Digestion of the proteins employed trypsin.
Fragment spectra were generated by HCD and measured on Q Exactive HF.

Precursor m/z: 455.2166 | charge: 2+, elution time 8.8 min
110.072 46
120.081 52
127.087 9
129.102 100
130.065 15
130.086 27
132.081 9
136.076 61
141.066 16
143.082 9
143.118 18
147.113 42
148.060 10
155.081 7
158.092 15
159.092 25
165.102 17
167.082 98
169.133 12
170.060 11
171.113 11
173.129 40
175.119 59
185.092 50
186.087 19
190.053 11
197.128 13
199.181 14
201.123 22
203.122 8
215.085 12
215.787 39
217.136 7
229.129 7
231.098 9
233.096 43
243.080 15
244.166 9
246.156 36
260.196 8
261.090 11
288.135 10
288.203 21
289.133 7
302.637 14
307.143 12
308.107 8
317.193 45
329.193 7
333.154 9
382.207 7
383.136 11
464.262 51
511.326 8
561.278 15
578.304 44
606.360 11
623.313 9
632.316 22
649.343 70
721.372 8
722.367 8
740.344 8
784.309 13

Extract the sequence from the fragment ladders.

The precursor has m/z 455.2166 and charge 2+, which gives a neutral mass of 908.419 Da.

Series: y; read from: C-terminus; start: water plus a proton (19.018):
y1 175.119: +156.101 = R
y2 246.156: +71.037 = A
y3 317.193: +71.037 = A
y4 464.262: +147.069 = F
y5 578.304: +114.042 = N
y6 649.343: +71.039 = A
Taking the last y ion from MH+ leaves 260.08 = a gap (could be E + M, in either order)

Putting the steps together: [260.08 Da]ANFAAR. This is not a full sequence.

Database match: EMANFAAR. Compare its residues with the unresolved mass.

260.08: EM, 260.083 by calculation
Whole peptide: calculated 908.417 Da, measured 908.419.

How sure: 0.99
Assignments: y(6) at 649.343 | y(1) at 175.119 | F immonium at 120.081 | y(4) at 464.262 | y(3) at 317.193 | y(5) at 578.304 | a(2) at 233.096 | y(2) at 246.156 | y(6)-NH3 at 632.316 | y(1)-NH3 at 158.092 | y(5)-NH3 at 561.278 | b(2)-H2O at 243.080 | b(2) at 261.090 | ANF internal at 333.154 | y(2)-NH3 at 229.129